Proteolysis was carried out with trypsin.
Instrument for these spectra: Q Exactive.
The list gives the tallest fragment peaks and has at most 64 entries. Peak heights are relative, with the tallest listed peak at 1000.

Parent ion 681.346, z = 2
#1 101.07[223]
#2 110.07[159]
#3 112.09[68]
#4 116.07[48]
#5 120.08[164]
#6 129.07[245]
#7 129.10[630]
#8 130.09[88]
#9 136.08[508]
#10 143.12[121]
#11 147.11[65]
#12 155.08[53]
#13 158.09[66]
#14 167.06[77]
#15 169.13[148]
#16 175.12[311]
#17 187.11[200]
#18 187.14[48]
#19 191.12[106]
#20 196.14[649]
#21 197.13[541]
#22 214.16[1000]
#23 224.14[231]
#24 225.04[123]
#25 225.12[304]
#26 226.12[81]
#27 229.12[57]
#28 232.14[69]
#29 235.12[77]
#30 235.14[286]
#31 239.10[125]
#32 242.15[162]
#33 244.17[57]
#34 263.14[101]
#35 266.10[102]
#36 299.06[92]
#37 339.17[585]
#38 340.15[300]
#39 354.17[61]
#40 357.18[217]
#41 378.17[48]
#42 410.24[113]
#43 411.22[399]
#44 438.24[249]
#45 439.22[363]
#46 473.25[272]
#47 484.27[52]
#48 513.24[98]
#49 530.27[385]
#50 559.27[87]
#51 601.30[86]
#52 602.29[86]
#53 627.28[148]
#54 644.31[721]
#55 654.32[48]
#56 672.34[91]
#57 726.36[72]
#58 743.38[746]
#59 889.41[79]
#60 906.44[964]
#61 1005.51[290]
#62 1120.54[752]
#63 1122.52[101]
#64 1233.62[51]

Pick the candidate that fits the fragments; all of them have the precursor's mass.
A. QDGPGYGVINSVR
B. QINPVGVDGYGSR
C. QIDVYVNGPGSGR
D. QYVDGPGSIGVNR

C, peptide QIDVYVNGPGSGR. Count of matched b and y ions: 2 for A, 4 for B, 12 for C and 2 for D.

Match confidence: 99%
Annotation:
101.07 a1
112.09 immonium R-NH3
136.08 immonium Y
155.08 internal GP
158.09 y1-NH3
175.12 y1
214.16 a2
224.14 b2-H2O
225.12 b2-NH3
229.12 internal ID
232.14 y2
235.14 internal VY-CO
242.15 b2
263.14 internal VY
339.17 b3-H2O
340.15 b3-NH3
357.18 b3
378.17 internal DVY
438.24 b4-H2O
439.22 b4-NH3
473.25 y5
513.24 y6-NH3
530.27 y6
601.30 b5-H2O
627.28 y7-NH3
644.31 y7
672.34 p-H2O^2
726.36 y8-NH3
743.38 y8
889.41 y9-NH3
906.44 y9
1005.51 y10
1120.54 y11
1233.62 y12